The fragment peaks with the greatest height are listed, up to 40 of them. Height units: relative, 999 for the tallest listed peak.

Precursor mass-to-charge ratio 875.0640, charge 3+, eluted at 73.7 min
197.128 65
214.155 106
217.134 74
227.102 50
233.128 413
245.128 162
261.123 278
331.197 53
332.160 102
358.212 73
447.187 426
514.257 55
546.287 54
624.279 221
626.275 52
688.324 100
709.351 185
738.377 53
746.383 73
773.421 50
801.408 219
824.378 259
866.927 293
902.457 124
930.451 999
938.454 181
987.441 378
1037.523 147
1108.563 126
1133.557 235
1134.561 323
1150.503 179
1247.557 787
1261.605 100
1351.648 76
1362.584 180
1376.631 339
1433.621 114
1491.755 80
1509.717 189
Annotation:
227.102,internal EP
233.128,internal PY-28
261.123,internal PY
332.160,internal PYA
447.187,internal PYAD
514.257,b9^2+
546.287,y4
624.279,y9^2+
688.324,b6
709.351,y5
801.408,b7
824.378,y6
902.457,a8
930.451,b8
987.441,y7
1150.503,y8
1247.557,y9
1261.605,b11
1362.584,y10
1376.631,b12
1433.621,y11
Likeliest peptide: DVRDTTLEPYADPYYDYEIER
Estimated confidence: 0.99
Modified residues: none
Calculated mass: 2622.1762 Da
Bonds covered: 12 of 20
Taxon: Mus musculus
Stretches of unproven order: D1-T6, E18-R21

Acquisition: Sample species: Mus musculus. Experimental condition: material: nuclear extract; extract: GFP-trap immunoprecipitate. Enzyme used for proteolysis: trypsin. Precursors were fragmented using HCD; instrument: Q Exactive HF-X.